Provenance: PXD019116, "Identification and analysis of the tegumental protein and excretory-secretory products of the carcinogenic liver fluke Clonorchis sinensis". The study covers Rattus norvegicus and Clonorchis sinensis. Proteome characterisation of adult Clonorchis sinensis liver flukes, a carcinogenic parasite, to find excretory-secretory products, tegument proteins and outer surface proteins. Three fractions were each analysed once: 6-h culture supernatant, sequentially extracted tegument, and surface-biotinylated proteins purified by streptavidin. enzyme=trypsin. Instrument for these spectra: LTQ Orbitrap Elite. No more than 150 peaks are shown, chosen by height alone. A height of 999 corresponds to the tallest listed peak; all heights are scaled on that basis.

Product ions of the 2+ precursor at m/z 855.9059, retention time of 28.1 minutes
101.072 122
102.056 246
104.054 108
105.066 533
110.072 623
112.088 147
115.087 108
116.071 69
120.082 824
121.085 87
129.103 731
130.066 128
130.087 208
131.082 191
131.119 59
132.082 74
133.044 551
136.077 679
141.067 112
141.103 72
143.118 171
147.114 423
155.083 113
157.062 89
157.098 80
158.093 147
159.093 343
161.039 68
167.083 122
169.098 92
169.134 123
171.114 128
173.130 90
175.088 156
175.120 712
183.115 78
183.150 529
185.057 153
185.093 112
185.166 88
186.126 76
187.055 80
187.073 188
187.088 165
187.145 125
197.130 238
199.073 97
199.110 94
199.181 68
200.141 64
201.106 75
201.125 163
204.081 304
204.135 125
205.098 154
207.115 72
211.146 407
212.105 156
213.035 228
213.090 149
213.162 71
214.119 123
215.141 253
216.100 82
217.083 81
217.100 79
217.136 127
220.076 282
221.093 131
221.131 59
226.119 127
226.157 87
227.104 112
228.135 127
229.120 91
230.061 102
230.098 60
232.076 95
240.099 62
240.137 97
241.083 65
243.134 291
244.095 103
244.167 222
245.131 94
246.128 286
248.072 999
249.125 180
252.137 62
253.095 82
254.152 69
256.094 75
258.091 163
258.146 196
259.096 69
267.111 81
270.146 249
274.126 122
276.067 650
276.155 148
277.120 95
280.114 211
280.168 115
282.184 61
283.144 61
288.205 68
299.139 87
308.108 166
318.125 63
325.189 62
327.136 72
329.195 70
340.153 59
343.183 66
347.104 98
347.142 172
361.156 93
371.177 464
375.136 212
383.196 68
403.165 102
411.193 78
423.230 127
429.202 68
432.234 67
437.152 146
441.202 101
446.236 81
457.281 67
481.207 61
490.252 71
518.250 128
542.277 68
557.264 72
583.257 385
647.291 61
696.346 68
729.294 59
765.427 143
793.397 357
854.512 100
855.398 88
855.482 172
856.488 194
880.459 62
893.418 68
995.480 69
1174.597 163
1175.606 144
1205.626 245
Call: C(+57.02)DVMPIDDVNYTIR
Posterior probability: 90%
Alternatives: -
PTMs: carbamidomethylation on C1 | Chemical formula: C72H115N19O25S2 | Error: +12.8 ppm | Share of listed intensity explained: 20% | Cleavages seen: 8 of 13 | Protein: Filamin (CLF_101494, G7Y5W0) | Taxon: Clonorchis sinensis | Neutral mass: 1709.797 Da | Residues whose order the peaks leave open: C1-D2, P5-I6, V9-T12
Assignments:
248.072	a2+
175.120	y1+
136.077	imm(Y)
276.067	b2+
133.044	a1+
1205.626	y10+
375.136	b3+
347.142	a3+
112.088	imm(R-NH3)
158.093	y1-NH3+
765.427	y6+
104.054	imm(M)
441.202	internal PIDD
995.480	y8+
288.205	y2+
880.459	y7+